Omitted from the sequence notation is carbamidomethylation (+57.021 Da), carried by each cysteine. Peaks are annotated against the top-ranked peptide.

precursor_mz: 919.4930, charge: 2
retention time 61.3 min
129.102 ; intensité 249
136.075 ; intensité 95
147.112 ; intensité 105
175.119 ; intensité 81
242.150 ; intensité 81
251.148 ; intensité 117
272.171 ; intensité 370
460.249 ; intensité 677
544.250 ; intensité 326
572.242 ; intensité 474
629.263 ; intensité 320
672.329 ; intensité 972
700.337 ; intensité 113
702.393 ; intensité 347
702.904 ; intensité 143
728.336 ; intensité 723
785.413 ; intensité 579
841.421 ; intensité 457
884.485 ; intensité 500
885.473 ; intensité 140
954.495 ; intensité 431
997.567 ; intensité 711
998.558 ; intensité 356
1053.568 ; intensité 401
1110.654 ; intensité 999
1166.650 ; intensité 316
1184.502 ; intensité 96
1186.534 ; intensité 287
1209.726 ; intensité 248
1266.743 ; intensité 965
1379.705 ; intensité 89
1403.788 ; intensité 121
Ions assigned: 175.119 y1+, 272.171 y2+, 460.249 y4+, 672.329 y6+, 785.413 y7+, 884.485 y8+, 997.567 y9+, 1110.654 y10+, 1209.726 y11+, 1266.743 y12+, 1403.788 y13+, 702.393 y13++, 572.242 b5+, 629.263 b6+, 728.336 b7+, 841.421 b8+, 954.495 b9+, 1053.568 b10+, 1166.650 b11+, 544.250 a5+, 700.337 a7+, 136.075 imm. Y
First choice: YAAEHGVILVIPDTSPR - 0.99
Modifications: none; Chemical formula: C83H132N22O25; Precursor mass error: -1.1 ppm; Intensity explained: 86%; Backbone bonds with an ion: 11 of 16; Protein match: S-formylglutathione hydrolase (A0A7M7Q0H1); Organism: Nasonia vitripennis

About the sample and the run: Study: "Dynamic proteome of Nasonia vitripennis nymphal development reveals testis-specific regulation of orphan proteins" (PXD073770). Source species: Nasonia vitripennis. Peptides were produced with trypsin as the protease. The mass spectrometer used for acquisition was Q Exactive HF.